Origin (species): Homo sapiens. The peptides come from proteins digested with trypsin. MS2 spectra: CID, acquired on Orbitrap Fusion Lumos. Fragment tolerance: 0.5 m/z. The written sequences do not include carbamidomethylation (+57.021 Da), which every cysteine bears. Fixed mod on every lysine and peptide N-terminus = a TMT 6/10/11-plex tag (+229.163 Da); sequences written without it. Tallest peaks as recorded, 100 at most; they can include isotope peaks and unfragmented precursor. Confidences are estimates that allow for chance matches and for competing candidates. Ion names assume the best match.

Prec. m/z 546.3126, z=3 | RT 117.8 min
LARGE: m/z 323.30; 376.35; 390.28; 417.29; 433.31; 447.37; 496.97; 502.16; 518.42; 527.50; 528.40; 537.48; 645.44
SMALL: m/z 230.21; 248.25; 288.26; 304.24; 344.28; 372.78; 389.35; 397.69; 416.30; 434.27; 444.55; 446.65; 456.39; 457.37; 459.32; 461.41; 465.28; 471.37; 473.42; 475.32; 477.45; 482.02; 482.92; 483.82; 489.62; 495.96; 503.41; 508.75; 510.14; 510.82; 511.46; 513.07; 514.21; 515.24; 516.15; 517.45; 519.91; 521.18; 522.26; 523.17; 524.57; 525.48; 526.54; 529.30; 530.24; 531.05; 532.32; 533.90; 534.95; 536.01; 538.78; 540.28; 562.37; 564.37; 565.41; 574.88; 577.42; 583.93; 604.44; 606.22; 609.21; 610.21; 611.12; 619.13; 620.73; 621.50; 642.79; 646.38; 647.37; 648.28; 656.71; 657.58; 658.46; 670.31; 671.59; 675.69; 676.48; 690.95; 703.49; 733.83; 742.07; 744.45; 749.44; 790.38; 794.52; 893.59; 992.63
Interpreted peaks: 288.26 = y2 +LR, 417.29 = y3 +E, 645.44 = y5 +PM, 323.30 = y5²⁺, 744.45 = y6 +V, 372.78 = y6²⁺, 583.93 = y10²⁺, 471.37 = b2 +LQ, 794.52 = b5 +PPE, 893.59 = b6 +V, 447.37 = b6²⁺, 992.63 = b7 +V, 496.97 = b7²⁺, 675.69 = b10²⁺ +PME, 646.38 = y5 M+1
Peptide call: LQPPEVVPMELR
Estimated probability: 98%
Elemental formula: C71[13C]4H126N17[15N]O20S; Calculated monoisotopic mass: 1635.9221 Da; Mass error: -3.7 ppm; Cleavages seen: 6 of 11; Source protein: E3 ubiquitin-protein ligase TRIM11 (TRIM11, Q96F44); Location: 259-270; Measured neutral mass: 1635.916 Da